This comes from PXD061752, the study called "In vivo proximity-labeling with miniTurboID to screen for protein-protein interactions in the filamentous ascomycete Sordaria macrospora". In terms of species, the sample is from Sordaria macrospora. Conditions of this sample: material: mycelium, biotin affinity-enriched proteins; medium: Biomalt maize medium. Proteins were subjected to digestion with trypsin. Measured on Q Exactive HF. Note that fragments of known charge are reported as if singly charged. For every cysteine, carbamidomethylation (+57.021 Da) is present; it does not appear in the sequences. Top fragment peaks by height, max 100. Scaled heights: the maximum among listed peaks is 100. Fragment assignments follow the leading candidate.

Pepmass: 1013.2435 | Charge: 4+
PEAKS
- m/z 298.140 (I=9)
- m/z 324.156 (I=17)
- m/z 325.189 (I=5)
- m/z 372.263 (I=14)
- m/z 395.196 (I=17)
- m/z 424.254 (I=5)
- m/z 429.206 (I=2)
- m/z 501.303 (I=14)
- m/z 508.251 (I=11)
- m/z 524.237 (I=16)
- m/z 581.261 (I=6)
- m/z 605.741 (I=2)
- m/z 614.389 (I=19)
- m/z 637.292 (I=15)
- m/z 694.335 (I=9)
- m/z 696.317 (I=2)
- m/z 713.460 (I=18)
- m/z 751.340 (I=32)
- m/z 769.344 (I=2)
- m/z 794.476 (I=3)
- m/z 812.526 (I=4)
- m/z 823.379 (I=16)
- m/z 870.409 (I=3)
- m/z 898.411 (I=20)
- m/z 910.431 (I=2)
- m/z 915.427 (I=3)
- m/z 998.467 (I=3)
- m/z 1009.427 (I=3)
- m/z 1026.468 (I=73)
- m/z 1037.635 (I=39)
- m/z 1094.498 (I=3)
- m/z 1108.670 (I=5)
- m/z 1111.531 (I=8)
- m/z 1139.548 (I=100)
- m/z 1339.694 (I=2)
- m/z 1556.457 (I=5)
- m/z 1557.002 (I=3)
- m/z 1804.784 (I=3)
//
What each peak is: y3 at 372.26; y4 at 501.30; y5 at 614.39; y6 at 713.46; y7 at 812.53; y9 at 1037.64; y10 at 1108.67; b4 at 508.25; b5 at 637.29; b6 at 751.34; b7 at 898.41; b8 at 1026.47; b9 at 1139.55; b8-NH3 at 1009.43; b14-NH3(2+) at 823.38; a7 at 870.41; a8 at 998.47; int(PEA) at 298.14; int(PPE) at 324.16; int(PQV) at 325.19; int(PPEA) at 395.20; int(PQVV) at 424.25; int(PPEAE) at 524.24; int(PPEAEG) at 581.26
Ranking:
1. (fo)-TLQHENFQLPPEAEGLESTTTTSGDDDAPQVVIEKPK | about even, 40%
2. something unlisted | about even, 60%
Measured neutral mass: 4048.945 Da